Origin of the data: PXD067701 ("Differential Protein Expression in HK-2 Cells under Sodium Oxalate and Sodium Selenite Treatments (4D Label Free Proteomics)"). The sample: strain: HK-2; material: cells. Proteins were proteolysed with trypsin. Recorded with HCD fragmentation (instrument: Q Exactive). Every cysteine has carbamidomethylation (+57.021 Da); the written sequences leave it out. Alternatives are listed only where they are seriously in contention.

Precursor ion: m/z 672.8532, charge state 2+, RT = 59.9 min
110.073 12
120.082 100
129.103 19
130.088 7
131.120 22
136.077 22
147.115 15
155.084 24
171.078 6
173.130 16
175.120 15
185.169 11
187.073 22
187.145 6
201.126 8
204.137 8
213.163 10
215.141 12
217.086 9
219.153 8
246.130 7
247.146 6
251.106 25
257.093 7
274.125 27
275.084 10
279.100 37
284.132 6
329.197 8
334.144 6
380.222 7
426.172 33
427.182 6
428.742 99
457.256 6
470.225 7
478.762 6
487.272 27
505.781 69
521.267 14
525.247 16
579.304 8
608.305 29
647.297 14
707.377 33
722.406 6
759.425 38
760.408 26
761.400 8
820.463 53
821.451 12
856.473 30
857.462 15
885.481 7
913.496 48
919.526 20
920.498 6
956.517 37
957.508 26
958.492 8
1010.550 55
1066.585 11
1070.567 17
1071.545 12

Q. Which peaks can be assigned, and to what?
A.
175.120,y1 +R
521.267,y5
608.305,y6 +S
707.377,y7 +V
820.463,y8 +I
919.526,y9 +V
1066.585,y10 +F
279.100,b2 +DY
426.172,b3 +F
525.247,b4 +V
251.106,a2
120.082,imm. F
136.077,imm. Y

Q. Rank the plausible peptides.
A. DYFVIVSGTSTR (0.99)

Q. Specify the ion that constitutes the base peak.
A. For m/z 120.082, the assignment is imm. F: the immonium ion of phenylalanine.

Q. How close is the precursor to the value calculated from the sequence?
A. We calculate m/z 672.8433, so the error is +14.7 ppm.

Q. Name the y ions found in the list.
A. y1, y5, y6, y7, y8, y9 and y10.

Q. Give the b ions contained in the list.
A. b2, b3 and b4.